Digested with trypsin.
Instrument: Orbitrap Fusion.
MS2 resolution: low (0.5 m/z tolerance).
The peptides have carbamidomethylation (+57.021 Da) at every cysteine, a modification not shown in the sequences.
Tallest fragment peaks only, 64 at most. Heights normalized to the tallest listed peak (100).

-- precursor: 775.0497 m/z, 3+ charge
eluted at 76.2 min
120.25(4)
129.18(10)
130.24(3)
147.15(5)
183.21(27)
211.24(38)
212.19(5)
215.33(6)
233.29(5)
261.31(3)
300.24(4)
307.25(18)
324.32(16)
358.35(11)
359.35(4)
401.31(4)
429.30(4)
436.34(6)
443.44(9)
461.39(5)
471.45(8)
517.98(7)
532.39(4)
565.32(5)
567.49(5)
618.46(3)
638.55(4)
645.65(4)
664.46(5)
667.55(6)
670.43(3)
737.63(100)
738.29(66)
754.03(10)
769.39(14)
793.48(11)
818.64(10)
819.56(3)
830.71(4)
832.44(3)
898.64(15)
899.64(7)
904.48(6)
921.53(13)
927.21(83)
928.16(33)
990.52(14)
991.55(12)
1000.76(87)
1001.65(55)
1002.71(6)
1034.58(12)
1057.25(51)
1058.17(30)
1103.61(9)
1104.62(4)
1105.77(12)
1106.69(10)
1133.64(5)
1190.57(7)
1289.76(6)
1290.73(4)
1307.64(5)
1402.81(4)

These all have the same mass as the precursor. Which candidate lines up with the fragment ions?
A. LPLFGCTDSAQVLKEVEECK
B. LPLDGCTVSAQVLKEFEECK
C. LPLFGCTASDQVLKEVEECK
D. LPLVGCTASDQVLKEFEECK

Best fit: A
The matched b and y ions number 27 for A, 9 for B, 25 for C and 10 for D.

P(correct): 99%
Labelled peaks:
mz,ion
120.25,F immonium
129.18,y1-H2O
147.15,y1
183.21,a2
211.24,b2
307.25,y2
324.32,b3
436.34,y3
443.44,a4
461.39,y7++
471.45,b4
517.98,y8++
565.32,y4
567.49,y9++
664.46,y5
670.43,b6-H2O
737.63,y19+++
769.39,precursor-H2O+++
793.48,y6
818.64,y14++
830.71,b15++
898.64,y15++
921.53,y7
927.21,y16++
1000.76,y17++
1034.58,y8
1057.25,y18++
1105.77,y19++
1133.64,y9
1190.57,b11
1289.76,b12
1290.73,b12 M+1
1402.81,b13